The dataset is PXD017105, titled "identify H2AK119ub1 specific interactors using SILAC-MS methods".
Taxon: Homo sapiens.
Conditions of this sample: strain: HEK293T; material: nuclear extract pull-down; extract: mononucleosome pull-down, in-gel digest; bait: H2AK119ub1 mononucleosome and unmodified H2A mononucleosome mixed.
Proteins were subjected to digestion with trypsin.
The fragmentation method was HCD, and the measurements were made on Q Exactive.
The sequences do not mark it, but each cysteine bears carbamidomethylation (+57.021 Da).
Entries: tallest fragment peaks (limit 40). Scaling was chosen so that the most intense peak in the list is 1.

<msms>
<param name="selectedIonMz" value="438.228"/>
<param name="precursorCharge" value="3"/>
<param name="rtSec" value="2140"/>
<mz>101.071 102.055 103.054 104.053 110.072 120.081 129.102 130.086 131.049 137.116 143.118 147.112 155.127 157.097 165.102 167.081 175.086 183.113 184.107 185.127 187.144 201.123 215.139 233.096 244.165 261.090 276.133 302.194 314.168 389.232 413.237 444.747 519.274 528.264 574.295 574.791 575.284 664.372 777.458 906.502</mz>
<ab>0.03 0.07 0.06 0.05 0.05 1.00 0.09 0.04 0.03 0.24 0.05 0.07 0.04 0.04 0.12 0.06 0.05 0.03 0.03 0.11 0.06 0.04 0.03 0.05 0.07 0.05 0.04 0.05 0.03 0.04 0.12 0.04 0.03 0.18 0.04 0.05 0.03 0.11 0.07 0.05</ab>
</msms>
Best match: FQMELK(+8.01)DVER(+10.01)
Reliability: 99%
Theoretical neutral mass: 1311.6612 Da | Explained intensity: 63% | Bonds covered: 8 of 9 | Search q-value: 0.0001 | From protein: DNA repair protein RAD50 (RAD50, Q92878) | Protein positions: 798-807 | Taxon: Homo sapiens | Measured neutral mass: 1311.662 Da
Explained peaks: y1 (185.127), y2 (314.168), y3 (413.237), y4 (528.264), y5 (664.372), y6 (777.458), y6++ (389.232), y7 (906.502), y8++ (519.274), b2 (276.133), y7-H2O++ (444.747), y9-H2O++ (574.295), y9-NH3++ (574.791), internal ME-CO (233.096), internal ME (261.090), immonium Q (101.071), immonium E (102.055), immonium M (104.053), immonium F (120.081)